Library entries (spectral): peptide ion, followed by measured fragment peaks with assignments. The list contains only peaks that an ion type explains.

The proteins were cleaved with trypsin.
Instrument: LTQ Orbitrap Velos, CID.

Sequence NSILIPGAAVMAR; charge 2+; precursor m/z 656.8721
246.156	2	y2
297.154	3	b3-H2O
315.166	13	b3
428.250	18	b4
476.266	2	y4
513.339	10	a5
523.323	16	b5-H2O
541.334	63	b5
547.302	2	y5
556.337	2	y11^2
772.412	100	y8
885.495	20	y9
998.581	21	y10
Confidence: very high